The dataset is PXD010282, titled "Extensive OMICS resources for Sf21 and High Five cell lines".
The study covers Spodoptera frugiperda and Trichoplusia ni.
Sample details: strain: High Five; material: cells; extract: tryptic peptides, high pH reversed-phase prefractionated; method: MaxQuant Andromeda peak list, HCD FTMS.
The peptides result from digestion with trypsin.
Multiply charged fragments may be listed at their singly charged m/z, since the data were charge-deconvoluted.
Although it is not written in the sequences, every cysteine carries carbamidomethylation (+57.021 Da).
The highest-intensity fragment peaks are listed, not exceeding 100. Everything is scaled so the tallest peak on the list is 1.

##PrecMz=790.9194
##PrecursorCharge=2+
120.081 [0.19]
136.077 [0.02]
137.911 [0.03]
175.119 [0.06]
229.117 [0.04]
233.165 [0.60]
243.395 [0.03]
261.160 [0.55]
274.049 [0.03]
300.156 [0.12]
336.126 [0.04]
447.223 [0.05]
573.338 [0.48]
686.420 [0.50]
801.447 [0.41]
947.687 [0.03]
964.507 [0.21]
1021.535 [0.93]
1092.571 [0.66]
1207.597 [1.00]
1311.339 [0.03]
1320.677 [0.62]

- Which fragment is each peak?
  * 1207.597 = y11
* 1021.535 = y9
* 1092.571 = y10
* 1320.677 = y12
* 233.165 = a2
* 261.160 = b2
* 686.420 = y6
* 573.338 = y5
* 801.447 = y7
* 964.507 = y8
* 120.081 = imm(F)
* 300.156 = internal-IDA
* 175.119 = y1
* 447.223 = internal-FIDA
* 229.117 = internal-ID
* 136.077 = imm(Y)

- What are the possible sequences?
  LFIDAGYDLPTVTR
Assignment confidence: secure, 99%

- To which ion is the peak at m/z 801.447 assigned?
  The m/z 801.447 peak is y7, meaning the last 7 residues (DLPTVTR), charge 1+.